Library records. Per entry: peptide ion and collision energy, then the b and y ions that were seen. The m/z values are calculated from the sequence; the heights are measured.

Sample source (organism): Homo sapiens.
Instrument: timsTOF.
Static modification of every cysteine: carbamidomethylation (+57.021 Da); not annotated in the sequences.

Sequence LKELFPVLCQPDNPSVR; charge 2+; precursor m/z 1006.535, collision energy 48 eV
458.272 [999](y4)  572.315 [638](y5)  631.381 [946](b5)  687.342 [106](y6)  784.395 [521](y7)
827.503 [531](b7)  1185.568 [223](y10)  1381.689 [978](y12)

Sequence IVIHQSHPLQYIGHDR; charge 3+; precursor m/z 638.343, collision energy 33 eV
408.230 [610](b7++)  463.303 [198](b4)  484.226 [526](y4)  513.298 [999](b9++)  549.788 [625](y9++)
577.327 [610](b10++)  597.310 [541](y5)  661.834 [640](y11++)  725.863 [816](y12++)  760.374 [191](y6)
794.392 [351](y13++)  815.452 [198](b7)  850.934 [900](y14++)  869.955 [762](b15++)  888.432 [496](y7)
1001.516 [381](y8)  1098.569 [359](y9)  1322.660 [84](y11)

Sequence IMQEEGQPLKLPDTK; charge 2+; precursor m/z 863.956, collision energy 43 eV
373.190 [999](b3)  460.240 [836](y4)  502.233 [683](b4)  573.324 [652](y5)  631.276 [632](b5)
688.297 [235](b6)  701.419 [428](y6)  816.356 [112](b7)  911.556 [489](y8)  1026.492 [418](b9)
1039.615 [387](y9)  1096.636 [408](y10)  1154.587 [581](b10)  1225.679 [408](y11)

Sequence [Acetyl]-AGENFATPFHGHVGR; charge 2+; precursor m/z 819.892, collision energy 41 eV
414.162 [999](b4)  525.289 [465](y5)  561.230 [656](b5)  632.267 [404](b6)  662.348 [366](y6)
733.315 [320](b7)  906.469 [534](y8)  1007.517 [198](y9)  1078.554 [366](y10)  1464.666 [175](b14)

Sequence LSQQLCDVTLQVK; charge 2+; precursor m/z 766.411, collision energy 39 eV
329.182 [349](b3)  374.240 [196](y3)  457.241 [999](b4)  487.324 [122](y4)  570.325 [190](b5)
588.372 [539](y5)  687.440 [248](y6)  730.355 [275](b6)  802.467 [344](y7)  845.382 [275](b7)
944.451 [132](b8)  962.498 [375](y8)  1045.498 [132](b9)  1075.582 [116](y9)  1203.640 [190](y10)
1331.699 [159](y11)  1418.731 [259](y12)

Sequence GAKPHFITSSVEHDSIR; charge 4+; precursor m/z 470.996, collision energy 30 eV
246.140 [999](b5++)  375.235 [621](y3)  470.256 [207](b9++)  490.262 [450](y4)  491.272 [578](b5)
515.252 [657](y9++)  627.321 [385](y5)  696.357 [578](b13++)  756.363 [271](y6)  855.432 [685](y7)
1130.544 [507](y10)